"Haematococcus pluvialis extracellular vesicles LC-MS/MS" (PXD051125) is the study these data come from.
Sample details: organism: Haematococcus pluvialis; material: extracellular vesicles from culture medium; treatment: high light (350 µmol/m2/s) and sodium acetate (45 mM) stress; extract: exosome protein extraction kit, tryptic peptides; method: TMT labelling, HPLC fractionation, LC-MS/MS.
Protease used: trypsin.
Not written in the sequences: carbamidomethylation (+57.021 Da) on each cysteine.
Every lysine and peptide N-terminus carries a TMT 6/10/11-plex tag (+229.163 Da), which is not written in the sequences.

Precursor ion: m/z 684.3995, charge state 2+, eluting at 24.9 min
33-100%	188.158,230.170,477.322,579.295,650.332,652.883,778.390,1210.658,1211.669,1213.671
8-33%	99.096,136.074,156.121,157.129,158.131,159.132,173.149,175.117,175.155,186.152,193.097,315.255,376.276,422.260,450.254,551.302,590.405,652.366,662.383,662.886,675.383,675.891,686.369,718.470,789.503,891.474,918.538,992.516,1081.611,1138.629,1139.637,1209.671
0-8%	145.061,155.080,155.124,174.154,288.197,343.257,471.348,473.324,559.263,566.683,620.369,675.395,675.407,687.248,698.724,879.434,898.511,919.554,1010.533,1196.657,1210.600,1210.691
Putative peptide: GYEAQLTK
Estimated confidence: 99%
Also possible: none in contention
Molecular formula: C56[13C]8H104N12[15N]2O18
Monoisotopic mass: 1366.7862 Da
Precursor error: -1.3 ppm
Residues whose order the peaks leave open: none
Fragment ions:
* 136.074 = Y immonium
* 230.170 = whole tag
* 376.276 = y1
* 422.260 = a2
* 450.254 = b2
* 477.322 = y2
* 551.302 = a3
* 579.295 = b3
* 590.405 = y3
* 650.332 = b4
* 675.395 = precursor-H2O++
* 675.891 = precursor-NH3++
* 718.470 = y4
* 778.390 = b5
* 789.503 = y5
* 891.474 = b6
* 918.538 = y6
* 992.516 = b7
* 1081.611 = y7